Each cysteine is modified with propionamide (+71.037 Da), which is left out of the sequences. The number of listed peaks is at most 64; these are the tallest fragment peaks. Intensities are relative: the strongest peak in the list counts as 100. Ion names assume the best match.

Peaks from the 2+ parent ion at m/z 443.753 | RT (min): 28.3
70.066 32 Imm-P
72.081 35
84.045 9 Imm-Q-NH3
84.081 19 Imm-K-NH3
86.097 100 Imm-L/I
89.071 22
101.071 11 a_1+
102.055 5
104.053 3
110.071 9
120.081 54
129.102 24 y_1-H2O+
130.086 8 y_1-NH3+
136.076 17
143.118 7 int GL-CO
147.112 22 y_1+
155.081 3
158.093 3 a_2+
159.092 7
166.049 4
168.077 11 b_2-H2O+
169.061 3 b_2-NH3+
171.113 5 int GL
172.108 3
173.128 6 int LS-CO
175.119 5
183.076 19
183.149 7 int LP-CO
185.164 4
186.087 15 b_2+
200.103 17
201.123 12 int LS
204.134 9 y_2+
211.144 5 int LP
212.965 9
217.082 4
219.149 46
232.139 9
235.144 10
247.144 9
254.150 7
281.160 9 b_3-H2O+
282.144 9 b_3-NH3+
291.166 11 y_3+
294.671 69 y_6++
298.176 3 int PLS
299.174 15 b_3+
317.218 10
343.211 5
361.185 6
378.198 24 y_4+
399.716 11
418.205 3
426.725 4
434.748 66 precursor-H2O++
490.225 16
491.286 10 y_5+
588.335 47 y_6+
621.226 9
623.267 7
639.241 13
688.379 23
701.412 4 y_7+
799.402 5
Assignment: QGLPLSSGK [0.99]
Modified residues: none
Elemental formula: C38H67N11O13
Explained intensity: 58%
Backbone bonds with an ion: 7 of 8
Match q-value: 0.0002
Protein's organism: Bos taurus
Observed mass: 885.491 Da

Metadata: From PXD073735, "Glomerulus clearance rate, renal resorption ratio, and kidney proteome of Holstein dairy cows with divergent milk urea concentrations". Species: Bos taurus. Conditions of this sample: strain: German Holstein; material: kidney cortex and medulla; medium: total mixed ration, 15% crude protein. Proteins were proteolysed with trypsin. MS used: Q Exactive HF.